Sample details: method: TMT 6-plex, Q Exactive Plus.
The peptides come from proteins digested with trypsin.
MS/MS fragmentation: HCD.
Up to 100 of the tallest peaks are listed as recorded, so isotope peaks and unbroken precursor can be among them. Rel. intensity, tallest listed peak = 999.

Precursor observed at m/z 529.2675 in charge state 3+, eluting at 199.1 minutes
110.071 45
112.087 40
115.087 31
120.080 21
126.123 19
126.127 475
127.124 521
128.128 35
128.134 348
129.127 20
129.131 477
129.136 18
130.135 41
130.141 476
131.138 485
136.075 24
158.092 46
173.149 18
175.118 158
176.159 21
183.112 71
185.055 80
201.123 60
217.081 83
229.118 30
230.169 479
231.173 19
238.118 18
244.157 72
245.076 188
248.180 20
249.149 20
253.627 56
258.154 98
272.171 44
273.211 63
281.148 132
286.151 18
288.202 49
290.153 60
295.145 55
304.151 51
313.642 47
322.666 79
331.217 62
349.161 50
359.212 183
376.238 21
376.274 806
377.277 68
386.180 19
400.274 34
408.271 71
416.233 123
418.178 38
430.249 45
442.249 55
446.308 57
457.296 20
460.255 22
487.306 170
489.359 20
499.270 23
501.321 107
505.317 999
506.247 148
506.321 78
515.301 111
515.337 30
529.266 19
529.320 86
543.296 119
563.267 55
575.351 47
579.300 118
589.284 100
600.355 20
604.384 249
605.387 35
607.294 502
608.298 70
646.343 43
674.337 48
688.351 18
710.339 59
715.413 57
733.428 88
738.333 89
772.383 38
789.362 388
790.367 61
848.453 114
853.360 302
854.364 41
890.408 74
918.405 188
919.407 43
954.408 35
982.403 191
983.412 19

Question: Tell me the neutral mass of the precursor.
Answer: Neutral mass: 1584.781 Da; formula: (m/z − 1.00728) × 3.

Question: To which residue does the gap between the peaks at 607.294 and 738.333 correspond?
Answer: Subtraction gives 131.039, which matches the residue mass of methionine (M) (131.040).

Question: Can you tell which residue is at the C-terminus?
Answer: Residue: lysine (K).

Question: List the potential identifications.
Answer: (+229.16)-EM(+15.99)TMDEVEK(+229.16)
ID confidence: 0.99

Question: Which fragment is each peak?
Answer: 505.317 -> y2; 376.274 -> y1; 127.124 -> reporter ion; 607.294 -> b3; 131.138 -> reporter ion; 230.169 -> whole tag; 129.131 -> reporter ion; 130.141 -> reporter ion; 126.127 -> reporter ion; 789.362 -> b5-CH4SO; 128.134 -> reporter ion; 853.360 -> b5; 604.384 -> y3; 982.403 -> b6; 245.076 -> internal DE; 918.405 -> b6-CH4SO; 359.212 -> b1; 487.306 -> y2-H2O; 506.247 -> b2; 543.296 -> b3-CH4SO; 579.300 -> a3; 848.453 -> y5; 589.284 -> b3-H2O; 738.333 -> b4; 733.428 -> y4; 217.081 -> internal DE-CO; 506.321 -> y2 M+1; 244.157 -> y2-H2O 2+; 608.298 -> b3 M+1; 377.277 -> y1 M+1; 331.217 -> a1; 790.367 -> b5-CH4SO M+1; 201.123 -> internal EV-CO; 710.339 -> a4; 715.413 -> y4-H2O; 442.249 -> b2-CH4SO; 674.337 -> b4-CH4SO; 919.407 -> b6-CH4SO M+1; 130.135 -> reporter ion; 854.364 -> b5 M+1; 954.408 -> a6; 605.387 -> y3 M+1; 128.128 -> reporter ion; 229.118 -> internal EV; 129.127 -> reporter ion; 983.412 -> b6 M+1; 126.123 -> reporter ion; 529.266 -> prec 3+; 231.173 -> whole tag M+1; 129.136 -> reporter ion

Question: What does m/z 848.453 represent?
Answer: The peak at m/z 848.453 is y5: the last 5 residues (DEVEK), charge 1+.